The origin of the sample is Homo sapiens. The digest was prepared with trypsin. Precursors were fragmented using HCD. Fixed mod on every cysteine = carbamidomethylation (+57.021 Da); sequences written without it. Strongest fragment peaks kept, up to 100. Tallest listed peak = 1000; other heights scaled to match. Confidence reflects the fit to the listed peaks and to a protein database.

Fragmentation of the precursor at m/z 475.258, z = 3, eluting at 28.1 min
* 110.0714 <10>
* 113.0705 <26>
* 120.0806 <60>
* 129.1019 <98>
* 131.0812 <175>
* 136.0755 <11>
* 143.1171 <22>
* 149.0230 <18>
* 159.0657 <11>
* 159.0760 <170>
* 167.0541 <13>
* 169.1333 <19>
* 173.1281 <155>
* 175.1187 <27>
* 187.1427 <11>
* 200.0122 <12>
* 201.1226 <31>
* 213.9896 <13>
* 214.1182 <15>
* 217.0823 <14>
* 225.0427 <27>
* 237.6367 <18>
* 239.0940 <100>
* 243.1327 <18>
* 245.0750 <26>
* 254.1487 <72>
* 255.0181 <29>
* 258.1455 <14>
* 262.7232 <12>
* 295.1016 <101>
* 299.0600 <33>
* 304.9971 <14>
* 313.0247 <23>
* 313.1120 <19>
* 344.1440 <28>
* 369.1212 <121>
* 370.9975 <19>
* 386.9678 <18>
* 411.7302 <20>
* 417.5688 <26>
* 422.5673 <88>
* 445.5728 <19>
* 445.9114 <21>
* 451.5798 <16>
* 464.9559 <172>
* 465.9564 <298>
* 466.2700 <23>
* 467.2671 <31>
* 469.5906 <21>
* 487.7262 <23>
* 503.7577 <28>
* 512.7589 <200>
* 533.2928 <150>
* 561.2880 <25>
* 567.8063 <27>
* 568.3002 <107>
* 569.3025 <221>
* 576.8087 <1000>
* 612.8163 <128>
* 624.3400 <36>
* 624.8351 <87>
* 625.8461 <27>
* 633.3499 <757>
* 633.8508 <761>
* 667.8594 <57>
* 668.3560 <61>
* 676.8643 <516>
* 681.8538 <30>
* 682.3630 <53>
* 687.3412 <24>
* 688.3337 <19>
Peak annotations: 533.2928 y8^2, 576.8087 y9^2, 633.3499 y10^2, 422.5673 y10^3, 676.8643 y11^2, 451.5798 y11^3, 159.0760 b2, 129.1019 y1-H2O, 467.2671 y7-NH3^2, 567.8063 y9-H2O^2, 568.3002 y9-NH3^2, 624.3400 y10-H2O^2, 624.8351 y10-NH3^2, 667.8594 y11-H2O^2, 668.3560 y11-NH3^2, 254.1487 b3-H2O, 131.0812 a2, 173.1281 internal-SL-CO, 201.1226 internal-SL, 136.0755 immonium Y, 633.8508 y10^2 iso1
Putative peptide: ASLSDRTNLYRK (99%)
Modified residues: none | Chemical formula: C60H102N20O20 | Matched intensity: 66% | From protein: Protein phosphatase 1 regulatory inhibitor subunit 16B (PPP1R16B, Q96T49) | Precursor neutral mass: 1422.752 Da